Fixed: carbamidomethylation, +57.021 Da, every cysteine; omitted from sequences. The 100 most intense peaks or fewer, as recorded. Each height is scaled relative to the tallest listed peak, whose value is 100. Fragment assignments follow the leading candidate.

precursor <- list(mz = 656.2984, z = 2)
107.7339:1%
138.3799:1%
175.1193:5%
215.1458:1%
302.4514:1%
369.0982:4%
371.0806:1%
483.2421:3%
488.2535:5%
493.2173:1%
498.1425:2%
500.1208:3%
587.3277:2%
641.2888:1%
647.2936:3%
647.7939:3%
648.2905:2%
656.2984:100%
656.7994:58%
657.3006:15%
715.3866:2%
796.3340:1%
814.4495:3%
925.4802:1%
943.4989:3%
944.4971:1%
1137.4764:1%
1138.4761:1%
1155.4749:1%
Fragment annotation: 175.1193 -> y1 +R | 488.2535 -> y4 +GQQ | 587.3277 -> y5 +V | 715.3866 -> y6 +Q | 814.4495 -> y7 +V | 943.4989 -> y8 +E | 369.0982 -> b4 | 498.1425 -> b5 +E | 1137.4764 -> b11 | 925.4802 -> y8-H2O | 647.2936 -> precursor-H2O²⁺ | 647.7939 -> precursor-NH3²⁺ | 656.2984 -> precursor²⁺ | 648.2905 -> precursor-NH3²⁺ iso1 | 656.7994 -> precursor²⁺ iso1 | 657.3006 -> precursor²⁺ iso2 | 944.4971 -> y8 iso1 | 1138.4761 -> b11 iso1
Top hit: SGSDEVQVGQQR plus a sodium ion in place of a proton (+21.982 Da), site not determined 90%
Source protein: Complement C3 (C3, P01024)
Position in protein: 1571-1582
Protein's organism: Homo sapiens
Observed mass: 1310.582 Da

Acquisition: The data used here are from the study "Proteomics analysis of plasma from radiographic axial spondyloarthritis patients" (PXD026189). The analysed material came from Homo sapiens. Recorded for this sample: material: depleted plasma; treatment: adalimumab; clinical group: axial spondyloarthritis, responder. Protein cleavage by trypsin. Instrument of acquisition: Q Exactive HF.